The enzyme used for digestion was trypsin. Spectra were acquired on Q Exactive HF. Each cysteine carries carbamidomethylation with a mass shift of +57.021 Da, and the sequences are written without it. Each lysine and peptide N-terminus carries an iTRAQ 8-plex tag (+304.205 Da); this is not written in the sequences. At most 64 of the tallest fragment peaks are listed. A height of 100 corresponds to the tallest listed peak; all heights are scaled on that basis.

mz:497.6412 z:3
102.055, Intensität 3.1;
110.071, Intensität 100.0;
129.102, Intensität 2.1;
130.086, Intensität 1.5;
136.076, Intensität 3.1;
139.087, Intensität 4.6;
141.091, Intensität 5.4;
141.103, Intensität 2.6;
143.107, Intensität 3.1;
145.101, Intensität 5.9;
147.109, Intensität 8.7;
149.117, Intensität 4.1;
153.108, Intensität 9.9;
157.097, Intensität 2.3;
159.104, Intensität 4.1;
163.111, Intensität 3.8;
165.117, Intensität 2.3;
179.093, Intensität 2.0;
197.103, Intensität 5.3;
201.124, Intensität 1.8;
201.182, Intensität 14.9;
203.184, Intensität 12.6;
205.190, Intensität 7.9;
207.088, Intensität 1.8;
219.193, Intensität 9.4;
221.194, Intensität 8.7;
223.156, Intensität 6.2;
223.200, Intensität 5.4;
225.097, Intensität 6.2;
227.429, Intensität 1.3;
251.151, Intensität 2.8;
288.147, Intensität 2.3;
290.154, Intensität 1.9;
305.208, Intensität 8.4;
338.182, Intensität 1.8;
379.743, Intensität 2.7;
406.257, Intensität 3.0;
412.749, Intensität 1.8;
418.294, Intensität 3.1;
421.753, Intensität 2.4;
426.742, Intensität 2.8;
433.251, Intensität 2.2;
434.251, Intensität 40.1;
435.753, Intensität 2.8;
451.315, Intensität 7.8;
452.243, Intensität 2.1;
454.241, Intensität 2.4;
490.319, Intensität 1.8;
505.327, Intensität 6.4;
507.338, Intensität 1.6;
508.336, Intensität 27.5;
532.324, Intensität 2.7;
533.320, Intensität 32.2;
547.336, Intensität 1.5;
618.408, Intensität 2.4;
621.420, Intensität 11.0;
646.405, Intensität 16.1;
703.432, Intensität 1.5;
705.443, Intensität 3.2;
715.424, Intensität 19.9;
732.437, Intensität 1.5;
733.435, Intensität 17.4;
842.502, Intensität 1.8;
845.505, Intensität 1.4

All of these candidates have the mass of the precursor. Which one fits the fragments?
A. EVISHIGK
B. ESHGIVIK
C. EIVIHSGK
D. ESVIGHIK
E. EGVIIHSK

Candidate A: EVISHIGK.

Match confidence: high
Peak labels: 102.055 imm. E, 110.071 imm. H, 197.103 int(SH-CO), 201.124 int(IS), 207.088 int(SH-H2O), 223.156 int(HI-CO), 225.097 int(SH), 251.151 int(HI), 305.208 intact tag, 338.182 int(ISH), 379.743 y4^2, 406.257 a1, 426.742 b5-H2O^2, 434.251 b1, 435.753 b5^2, 451.315 y1, 505.327 a2, 508.336 y2, 533.320 b2, 618.408 a3, 621.420 y3, 646.405 b3, 705.443 a4, 715.424 b4-H2O, 733.435 b4, 845.505 y5